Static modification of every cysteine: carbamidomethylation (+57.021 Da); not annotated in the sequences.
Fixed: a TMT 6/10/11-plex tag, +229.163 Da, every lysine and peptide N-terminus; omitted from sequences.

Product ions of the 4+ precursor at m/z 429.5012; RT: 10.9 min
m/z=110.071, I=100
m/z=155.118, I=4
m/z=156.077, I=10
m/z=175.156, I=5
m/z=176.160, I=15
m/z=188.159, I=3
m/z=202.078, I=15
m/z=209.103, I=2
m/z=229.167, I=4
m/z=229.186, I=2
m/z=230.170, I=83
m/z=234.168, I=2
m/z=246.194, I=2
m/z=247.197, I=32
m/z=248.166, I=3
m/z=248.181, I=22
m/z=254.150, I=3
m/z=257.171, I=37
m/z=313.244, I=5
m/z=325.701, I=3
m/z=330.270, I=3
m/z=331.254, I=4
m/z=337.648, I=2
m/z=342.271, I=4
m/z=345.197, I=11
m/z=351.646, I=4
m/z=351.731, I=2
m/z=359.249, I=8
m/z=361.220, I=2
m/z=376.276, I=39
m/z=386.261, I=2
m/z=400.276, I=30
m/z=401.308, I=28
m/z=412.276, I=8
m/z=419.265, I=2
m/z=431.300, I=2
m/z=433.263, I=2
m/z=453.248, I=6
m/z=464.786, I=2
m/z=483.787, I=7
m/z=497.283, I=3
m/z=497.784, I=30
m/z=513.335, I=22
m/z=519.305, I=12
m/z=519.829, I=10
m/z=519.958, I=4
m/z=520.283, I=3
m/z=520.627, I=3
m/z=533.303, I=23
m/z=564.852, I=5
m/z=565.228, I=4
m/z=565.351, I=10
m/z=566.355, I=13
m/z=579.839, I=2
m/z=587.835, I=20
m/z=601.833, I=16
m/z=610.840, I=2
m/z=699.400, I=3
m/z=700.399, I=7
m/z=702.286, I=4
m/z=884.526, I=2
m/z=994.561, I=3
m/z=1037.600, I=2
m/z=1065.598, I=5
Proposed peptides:
#1 DKYEAHHK: 0.99
Mods: only the fixed ones
Formula: C69[13C]12H126N17[15N]3O20
Theoretical neutral mass: 1713.9771 Da
Explained intensity: 54%
Bonds covered: 7 of 7
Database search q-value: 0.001
Residues the ladder does not order: none
Ion assignments:
y1: 376.276
y2: 513.335
y2^2: 257.171
y3^2: 325.701
y4^2: 361.220
b1: 345.197
b2^2: 351.731
b3^2: 433.263
b4: 994.561
b4^2: 497.784
b5: 1065.598
b5^2: 533.303
b6^2: 601.833
y1-17: 359.249
a5: 1037.600
internal AH: 209.103
H immonium: 110.071
whole tag: 230.170

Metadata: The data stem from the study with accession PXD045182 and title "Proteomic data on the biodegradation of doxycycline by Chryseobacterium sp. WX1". The sample comes from Chryseobacterium sp. P567. The sample: strain: WX1; material: cells; time: 24 h; medium: doxycycline degradation medium. Proteolysis was carried out with trypsin. Recorded with HCD fragmentation (instrument: Orbitrap Exploris 480).